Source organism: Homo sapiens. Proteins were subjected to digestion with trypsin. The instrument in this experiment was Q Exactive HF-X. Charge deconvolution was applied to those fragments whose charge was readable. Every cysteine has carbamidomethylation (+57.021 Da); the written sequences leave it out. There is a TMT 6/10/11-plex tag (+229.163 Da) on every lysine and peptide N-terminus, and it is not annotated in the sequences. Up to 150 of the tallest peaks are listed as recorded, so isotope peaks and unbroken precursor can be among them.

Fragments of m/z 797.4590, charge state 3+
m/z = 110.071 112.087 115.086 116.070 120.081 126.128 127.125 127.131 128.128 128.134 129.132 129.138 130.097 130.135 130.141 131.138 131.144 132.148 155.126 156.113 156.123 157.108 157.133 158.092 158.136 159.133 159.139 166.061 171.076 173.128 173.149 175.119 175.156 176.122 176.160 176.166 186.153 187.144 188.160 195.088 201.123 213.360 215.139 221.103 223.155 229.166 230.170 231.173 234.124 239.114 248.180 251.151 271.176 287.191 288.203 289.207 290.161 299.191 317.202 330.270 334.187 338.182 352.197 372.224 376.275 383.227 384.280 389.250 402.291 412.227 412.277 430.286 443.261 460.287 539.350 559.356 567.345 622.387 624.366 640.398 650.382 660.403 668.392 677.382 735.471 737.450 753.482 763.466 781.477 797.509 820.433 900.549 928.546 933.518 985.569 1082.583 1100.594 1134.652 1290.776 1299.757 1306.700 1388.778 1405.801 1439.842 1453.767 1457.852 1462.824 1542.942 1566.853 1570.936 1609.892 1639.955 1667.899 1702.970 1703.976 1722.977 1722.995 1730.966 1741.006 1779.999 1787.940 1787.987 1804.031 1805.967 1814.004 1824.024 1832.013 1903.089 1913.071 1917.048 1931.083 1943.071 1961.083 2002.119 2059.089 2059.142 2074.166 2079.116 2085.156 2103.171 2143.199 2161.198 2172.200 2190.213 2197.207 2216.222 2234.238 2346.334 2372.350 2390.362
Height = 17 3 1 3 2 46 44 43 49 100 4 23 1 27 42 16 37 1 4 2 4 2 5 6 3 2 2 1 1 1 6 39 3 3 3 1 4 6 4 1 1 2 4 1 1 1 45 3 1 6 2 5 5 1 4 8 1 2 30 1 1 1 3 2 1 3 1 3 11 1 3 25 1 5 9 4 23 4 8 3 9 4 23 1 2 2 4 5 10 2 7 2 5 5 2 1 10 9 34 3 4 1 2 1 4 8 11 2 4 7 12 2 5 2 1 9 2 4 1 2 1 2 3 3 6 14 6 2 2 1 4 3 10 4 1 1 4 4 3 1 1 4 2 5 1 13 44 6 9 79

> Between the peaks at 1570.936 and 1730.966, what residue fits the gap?
Gap: 160.030 | Match: cysteine (C) with carbamidomethylation | Residue mass: 160.031

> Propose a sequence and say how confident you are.
SLHTLFGDKLCTVATLR
Probability correct: 99%
Competing matches: none

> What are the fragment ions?
175.119 [y1], 288.203 [y2], 389.250 [y3], 460.287 [y4], 559.356 [y5], 660.403 [y6], 820.433 [y7], 933.518 [y8], 1290.776 [y9], 1405.801 [y10], 1462.824 [y11], 1609.892 [y12], 1722.977 [y13], 1824.024 [y14], 1961.083 [y15], 2074.166 [y16], 317.202 [b1], 430.286 [b2], 567.345 [b3], 668.392 [b4], 781.477 [b5], 928.546 [b6], 985.569 [b7], 1100.594 [b8], 1457.852 [b9], 1570.936 [b10], 1730.966 [b11], 1832.013 [b12], 1931.083 [b13], 2002.119 [b14], 2103.171 [b15], 157.108 [y1-18], 158.092 [y1-17], 271.176 [y2-17], 372.224 [y3-17], 443.261 [y4-17], 1388.778 [y10-17], 1943.071 [y15-18], 412.277 [b2-18], 650.382 [b4-18], 763.466 [b5-18], 1082.583 [b8-18], 1439.842 [b9-18], 1814.004 [b12-18], 1913.071 [b13-18], 2085.156 [b15-18], 289.207 [a1], 402.291 [a2], 539.350 [a3], 640.398 [a4], 753.482 [a5], 900.549 [a6], 1542.942 [a10], 1702.970 [a11], 1903.089 [a13], 2390.362 [precursor], 173.128 [int(TV-28)], 187.144 [int(TL-28)], 201.123 [int(TV)], 215.139 [int(TL)], 221.103 [int(HT-18)], 223.155 [int(LH-28)], 239.114 [int(HT)], 251.151 [int(LH)], 334.187 [int(LHT-18)], 352.197 [int(LHT)], 677.382 [int(FGDK)], 110.071 [imm(H)], 112.087 [imm(R-17)], 120.081 [imm(F)], 230.170 [cleaved tag], 126.128 [tag reporter], 127.125 [tag reporter], 127.131 [tag reporter], 128.128 [tag reporter], 128.134 [tag reporter], 129.132 [tag reporter], 129.138 [tag reporter], 130.135 [tag reporter], 130.141 [tag reporter], 131.138 [tag reporter], 131.144 [tag reporter], 132.148 [tag reporter iso1], 176.122 [y1 iso1], 231.173 [cleaved tag iso1], 1703.976 [a11 iso1]

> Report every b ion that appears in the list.
b1, b2, b3, b4, b5, b6, b7, b8, b9, b10, b11, b12, b13, b14 and b15.

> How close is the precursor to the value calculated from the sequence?
Compared with the calculated m/z (797.4592), the error amounts to -0.2 ppm.